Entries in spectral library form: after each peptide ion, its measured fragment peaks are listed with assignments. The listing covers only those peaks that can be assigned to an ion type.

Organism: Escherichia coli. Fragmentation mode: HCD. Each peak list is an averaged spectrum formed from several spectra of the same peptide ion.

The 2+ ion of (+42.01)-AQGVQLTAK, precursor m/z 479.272
101.0712 : 0.09 <imm Q>
129.1024 : 0.35 <y1-H2O>
130.0866 : 0.13 <y1-NH3>
147.1129 : 0.19 <y1>
157.0973 : 0.03 <int. GV>
200.1387 : 0.03 <y2-H2O>
214.1191 : 0.04 <a2>
218.1498 : 0.09 <y2>
224.1031 : 0.28 <b2-H2O>
228.1344 : 0.03 <int. VQ>
242.1137 : 0.09 <b2>
242.1497 : 0.05 <int. QL>
281.1247 : 0.05 <b3-H2O>
285.1560 : 0.17 <int. QGV>
299.1369 : 0.03 <b3>
319.1976 : 0.16 <y3>
325.1869 : 0.03 <int. QLT-H2O>
343.1989 : 0.03 <int. QLT>
398.2413 : 0.04 <int. GVQL>
413.7430 : 0.07 <y8-H2O^2>
432.2824 : 0.12 <y4>
542.3309 : 0.05 <y5-H2O>
543.3128 : 0.08 <y5-NH3>
560.3411 : 0.15 <y5>
659.4064 : 0.07 <y6>
698.4156 : 0.04 <y7-H2O>
716.4301 : 1.00 <y7>
827.4639 : 0.11 <y8-NH3>
ID confidence: 0.99

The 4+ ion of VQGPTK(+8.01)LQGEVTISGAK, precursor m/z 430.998
101.0711 : 0.22 <imm Q>
102.0551 : 0.08 <imm E>
129.1022 : 1.00 <y1-H2O>
130.0863 : 0.12 <y1-NH3>
147.1126 : 0.17 <y1>
173.0918 : 0.14 <y4-NH3^2>
228.1341 : 0.09 <b2>
258.1443 : 0.17 <y3-NH3>
275.1704 : 0.17 <y3>
362.2028 : 0.40 <y4>
475.2876 : 0.13 <y5>
486.2614 : 0.12 <y10-H2O^2>
576.3337 : 0.30 <y6>
675.4028 : 0.18 <y7>
861.4664 : 0.56 <y9>
972.4987 : 0.12 <y10-NH3>
ID confidence: 0.99

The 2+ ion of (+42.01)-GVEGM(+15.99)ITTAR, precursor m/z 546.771
102.0553 : 0.14 <imm E>
104.0530 : 0.07 <imm M>
158.0922 : 0.06 <y1-NH3>
171.1128 : 1.00 <a2>
175.1192 : 0.46 <y1>
181.0968 : 0.21 <b2-H2O>
199.1075 : 0.27 <b2>
246.1552 : 0.06 <y2>
347.2007 : 0.09 <y3>
385.1739 : 0.07 <b4>
448.2524 : 0.30 <y4>
561.3377 : 0.19 <y5>
701.3925 : 0.28 <y7-CH4SO>
765.3934 : 0.30 <y7>
830.4366 : 0.55 <y8-CH4SO>
894.4331 : 0.52 <y8>
ID confidence: 0.99

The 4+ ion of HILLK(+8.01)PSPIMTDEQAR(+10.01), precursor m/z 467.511
101.0709 : 0.19 <imm Q>
102.0549 : 0.25 <imm E>
110.0712 : 1.00 <imm H>
185.1275 : 0.97 <y1>
223.1546 : 0.54 <a2>
251.1494 : 0.36 <b2>
329.1445 : 0.12 <int. EQA>
346.2224 : 0.13 <b3-H2O>
364.2335 : 0.11 <b3>
513.2641 : 0.20 <y4>
729.3375 : 0.12 <y6>
860.3782 : 0.32 <y7>
973.4539 : 0.12 <y8>
1070.5171 : 0.18 <y9>
1157.5320 : 0.11 <y10>
1254.5941 : 0.27 <y11>
ID confidence: 0.99